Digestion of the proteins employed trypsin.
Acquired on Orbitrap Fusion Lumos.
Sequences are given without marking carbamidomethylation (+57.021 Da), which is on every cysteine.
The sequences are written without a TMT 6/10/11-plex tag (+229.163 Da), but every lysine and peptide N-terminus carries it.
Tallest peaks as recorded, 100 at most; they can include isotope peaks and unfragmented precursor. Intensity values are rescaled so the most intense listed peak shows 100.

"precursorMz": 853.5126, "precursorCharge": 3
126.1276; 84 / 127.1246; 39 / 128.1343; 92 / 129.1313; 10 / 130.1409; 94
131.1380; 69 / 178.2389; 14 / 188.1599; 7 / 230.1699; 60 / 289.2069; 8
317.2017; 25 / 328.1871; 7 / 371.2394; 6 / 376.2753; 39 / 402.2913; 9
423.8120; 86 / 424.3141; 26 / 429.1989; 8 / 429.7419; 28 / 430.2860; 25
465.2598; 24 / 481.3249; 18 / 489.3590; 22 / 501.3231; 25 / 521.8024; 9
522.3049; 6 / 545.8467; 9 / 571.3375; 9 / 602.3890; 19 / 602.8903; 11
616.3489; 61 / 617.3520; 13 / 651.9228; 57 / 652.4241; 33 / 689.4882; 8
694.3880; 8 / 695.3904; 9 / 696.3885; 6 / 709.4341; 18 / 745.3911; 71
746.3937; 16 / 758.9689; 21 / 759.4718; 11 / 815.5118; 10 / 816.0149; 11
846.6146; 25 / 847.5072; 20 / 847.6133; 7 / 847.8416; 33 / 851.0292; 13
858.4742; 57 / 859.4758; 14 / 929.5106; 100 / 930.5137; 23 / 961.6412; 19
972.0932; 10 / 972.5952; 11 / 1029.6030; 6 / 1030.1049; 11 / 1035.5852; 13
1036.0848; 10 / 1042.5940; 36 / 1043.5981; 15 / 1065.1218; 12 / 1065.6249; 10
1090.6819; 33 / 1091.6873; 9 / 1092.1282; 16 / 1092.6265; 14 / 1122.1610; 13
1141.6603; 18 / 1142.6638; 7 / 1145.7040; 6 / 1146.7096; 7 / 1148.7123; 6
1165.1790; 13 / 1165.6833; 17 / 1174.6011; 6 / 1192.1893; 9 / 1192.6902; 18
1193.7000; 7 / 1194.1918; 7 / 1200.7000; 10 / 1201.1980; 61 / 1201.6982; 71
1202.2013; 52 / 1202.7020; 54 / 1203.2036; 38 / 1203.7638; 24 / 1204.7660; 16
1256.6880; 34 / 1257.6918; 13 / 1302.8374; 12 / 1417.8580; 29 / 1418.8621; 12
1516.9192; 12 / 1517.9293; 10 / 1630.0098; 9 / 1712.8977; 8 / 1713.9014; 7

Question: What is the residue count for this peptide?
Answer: Residues: 17.

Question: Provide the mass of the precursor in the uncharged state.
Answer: A neutral mass of 2557.516 Da follows from (m/z − 1.00728) × 3.

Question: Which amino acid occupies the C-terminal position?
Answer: Lysine, symbol K.

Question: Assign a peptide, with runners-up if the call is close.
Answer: SLADELALVDVLEDKLK
Confidence: 99%
Other contenders: none in contention

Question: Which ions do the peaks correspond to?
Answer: 126.1276 -> reporter | 127.1246 -> reporter | 128.1343 -> reporter | 129.1313 -> reporter | 130.1409 -> reporter | 131.1380 -> reporter | 230.1699 -> whole tag | 289.2069 -> a1 | 317.2017 -> b1 | 328.1871 -> int LVD | 376.2753 -> y1 | 402.2913 -> a2 | 423.8120 -> y3++ | 424.3141 -> y3++ 13C | 429.1989 -> int LADE | 430.2860 -> b2 | 481.3249 -> y4++ | 489.3590 -> y2 | 501.3231 -> b3 | 545.8467 -> y5++ | 602.3890 -> y6++ | 602.8903 -> y6++ 13C | 616.3489 -> b4 | 617.3520 -> b4 13C | 651.9228 -> y7++ | 652.4241 -> y7++ 13C | 709.4341 -> y8++ | 745.3911 -> b5 | 746.3937 -> b5 13C | 758.9689 -> y9++ | 759.4718 -> y9++ 13C | 815.5118 -> y10++ | 816.0149 -> y10++ 13C | 846.6146 -> y3 | 847.5072 -> parent-H2O+++ | 847.6133 -> y3 13C | 847.8416 -> parent-H2O+++ 13C | 851.0292 -> y11++ | 858.4742 -> b6 | 859.4758 -> b6 13C | 929.5106 -> b7 | 930.5137 -> b7 13C | 961.6412 -> y4 | 972.0932 -> y13++ | 972.5952 -> y13++ 13C | 1029.6030 -> y14++ | 1030.1049 -> y14++ 13C | 1035.5852 -> b15++ | 1036.0848 -> b15++ 13C | 1042.5940 -> b8 | 1043.5981 -> b8 13C | 1065.1218 -> y15++ | 1065.6249 -> y15++ 13C | 1090.6819 -> y5 | 1091.6873 -> y5 13C | 1092.1282 -> b16++ | 1092.6265 -> b16++ 13C | 1141.6603 -> b9 | 1142.6638 -> b9 13C | 1203.7638 -> y6 | 1204.7660 -> y6 13C | 1256.6880 -> b10 | 1257.6918 -> b10 13C | 1302.8374 -> y7 | 1417.8580 -> y8 | 1418.8621 -> y8 13C | 1516.9192 -> y9 | 1517.9293 -> y9 13C | 1630.0098 -> y10 | 1712.8977 -> b14 | 1713.9014 -> b14 13C

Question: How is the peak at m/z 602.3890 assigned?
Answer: The ion at m/z 602.3890 is y6++, corresponding to the last 6 residues (LEDKLK), charge 2+.

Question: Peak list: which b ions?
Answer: b1, b2, b3, b4, b5, b6, b7, b8, b9, b10, b14, b15 and b16.

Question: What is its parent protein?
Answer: L-lactate dehydrogenase (LDHB, A0ABI7YQD8), residues 61 to 77.

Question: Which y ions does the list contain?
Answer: y1, y2, y3, y4, y5, y6, y7, y8, y9, y10, y11, y13, y14 and y15.